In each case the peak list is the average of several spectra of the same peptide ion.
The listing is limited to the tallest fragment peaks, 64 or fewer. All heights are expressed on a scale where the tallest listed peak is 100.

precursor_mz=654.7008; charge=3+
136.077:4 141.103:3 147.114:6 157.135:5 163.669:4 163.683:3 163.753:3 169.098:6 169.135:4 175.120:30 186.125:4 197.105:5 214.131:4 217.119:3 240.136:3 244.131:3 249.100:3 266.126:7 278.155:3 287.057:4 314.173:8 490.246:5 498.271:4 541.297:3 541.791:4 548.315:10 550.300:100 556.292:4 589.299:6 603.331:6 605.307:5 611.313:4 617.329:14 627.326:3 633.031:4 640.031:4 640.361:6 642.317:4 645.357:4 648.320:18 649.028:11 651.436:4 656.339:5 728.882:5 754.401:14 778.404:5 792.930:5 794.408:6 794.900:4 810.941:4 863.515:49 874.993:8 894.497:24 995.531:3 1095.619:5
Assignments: 175.120 is y1 +R | 589.299 is y5 | 550.300 is y10(2+) | 656.339 is y12(2+) +PD | 754.401 is y14(2+) +PV | 810.941 is y15(2+) +L | 874.993 is y16(2+) +K | 214.131 is b2 +GR | 651.436 is b6 | 863.515 is b8 +PD | 894.497 is b17(2+) | 995.531 is y9-NH3 | 498.271 is y9-NH3(2+) | 541.297 is y10-H2O(2+) | 541.791 is y10-NH3(2+) | 197.105 is b2-NH3 | 649.028 is prec-NH3(3+)
Best match: GRKLPVPDSPGLRPTTDR
How sure: fairly confident
Modifications: none
Chemical formula: C84H144N28O26
Calculated mass: 1961.0807 Da
Protein: Ribosomal RNA small subunit methyltransferase D (rsmD, P0ADX9)
Position in protein: 21-38
Protein's organism: Escherichia coli
Order taken from the database: G1-R2, P5-V6, P7-D8, S9-R13, P14-D17

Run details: Biological source: Escherichia coli. For these spectra the fragmentation method was HCD.